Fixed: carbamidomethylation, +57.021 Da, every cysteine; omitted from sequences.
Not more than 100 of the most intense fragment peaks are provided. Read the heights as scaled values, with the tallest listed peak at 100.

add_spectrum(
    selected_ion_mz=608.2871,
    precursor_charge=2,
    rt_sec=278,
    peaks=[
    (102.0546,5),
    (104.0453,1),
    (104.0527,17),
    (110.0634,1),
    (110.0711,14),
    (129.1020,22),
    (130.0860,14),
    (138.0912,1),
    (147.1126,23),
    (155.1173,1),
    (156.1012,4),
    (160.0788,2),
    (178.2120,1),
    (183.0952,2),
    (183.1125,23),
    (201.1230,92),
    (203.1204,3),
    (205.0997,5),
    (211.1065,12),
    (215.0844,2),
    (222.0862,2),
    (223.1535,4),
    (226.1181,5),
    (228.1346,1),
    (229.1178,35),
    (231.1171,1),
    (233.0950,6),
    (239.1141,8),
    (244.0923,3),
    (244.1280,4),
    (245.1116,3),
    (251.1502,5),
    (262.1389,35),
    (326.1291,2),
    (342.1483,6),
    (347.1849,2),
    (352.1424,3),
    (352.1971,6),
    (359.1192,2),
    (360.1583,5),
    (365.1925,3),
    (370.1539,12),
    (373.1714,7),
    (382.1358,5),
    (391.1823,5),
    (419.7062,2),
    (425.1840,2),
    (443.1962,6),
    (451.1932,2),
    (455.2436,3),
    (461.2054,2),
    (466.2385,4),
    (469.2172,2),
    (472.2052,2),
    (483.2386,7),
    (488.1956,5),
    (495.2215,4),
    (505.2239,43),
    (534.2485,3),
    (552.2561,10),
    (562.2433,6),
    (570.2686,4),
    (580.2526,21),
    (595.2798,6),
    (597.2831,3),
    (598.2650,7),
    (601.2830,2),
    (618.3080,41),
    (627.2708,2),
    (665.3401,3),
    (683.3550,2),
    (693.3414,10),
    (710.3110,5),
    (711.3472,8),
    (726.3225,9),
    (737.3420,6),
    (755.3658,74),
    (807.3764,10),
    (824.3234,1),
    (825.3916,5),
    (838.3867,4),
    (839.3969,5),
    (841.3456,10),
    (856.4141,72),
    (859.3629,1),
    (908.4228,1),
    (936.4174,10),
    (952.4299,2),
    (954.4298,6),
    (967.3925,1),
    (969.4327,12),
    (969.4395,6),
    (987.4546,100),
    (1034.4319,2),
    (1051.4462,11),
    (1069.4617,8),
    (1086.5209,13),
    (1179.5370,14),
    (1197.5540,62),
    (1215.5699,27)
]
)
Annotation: 147.1126 -> y1; 262.1389 -> y2; 391.1823 -> y3; 505.2239 -> y4; 618.3080 -> y5; 755.3658 -> y6; 856.4141 -> y7; 987.4546 -> y8; 1086.5209 -> y9; 229.1178 -> b2; 360.1583 -> b3; 461.2054 -> b4; 598.2650 -> b5; 711.3472 -> b6; 825.3916 -> b7; 954.4298 -> b8; 1069.4617 -> b9; 129.1020 -> y1-H2O; 130.0860 -> y1-NH3; 244.1280 -> y2-H2O; 245.1116 -> y2-NH3; 373.1714 -> y3-H2O; 488.1956 -> y4-NH3; 601.2830 -> y5-NH3; 419.7062 -> y7-H2O²⁺; 969.4395 -> y8-H2O; 211.1065 -> b2-H2O; 342.1483 -> b3-H2O; 443.1962 -> b4-H2O; 580.2526 -> b5-H2O; 693.3414 -> b6-H2O; 807.3764 -> b7-H2O; 936.4174 -> b8-H2O; 1051.4462 -> b9-H2O; 102.0546 -> a1; 201.1230 -> a2; 570.2686 -> a5; 683.3550 -> a6; 1215.5699 -> p; 203.1204 -> int(VM-CO); 205.0997 -> int(MT-CO); 215.0844 -> int(MT-H2O); 223.1535 -> int(HI-CO); 228.1346 -> int(IN); 231.1171 -> int(VM); 233.0950 -> int(MT); 239.1141 -> int(TH); 244.0923 -> int(NE); 251.1502 -> int(HI); 352.1424 -> int(MTH-H2O); 352.1971 -> int(THI); 359.1192 -> int(NED); 365.1925 -> int(HIN); 370.1539 -> int(MTH); 466.2385 -> int(THIN); 472.2052 -> int(INED); 483.2386 -> int(MTHI); 104.0527 -> immonium M; 110.0711 -> immonium H
ID: EVMTHINEDK (confidence 0.99)
Molecular formula: C50H82N14O19S
Explained intensity: 79%
Measured neutral mass: 1214.560 Da
Residues the ladder does not order: none

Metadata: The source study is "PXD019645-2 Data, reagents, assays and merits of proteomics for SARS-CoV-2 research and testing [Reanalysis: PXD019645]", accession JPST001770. Proteins were subjected to digestion with trypsin. The mass spectrometer was Orbitrap Fusion Lumos.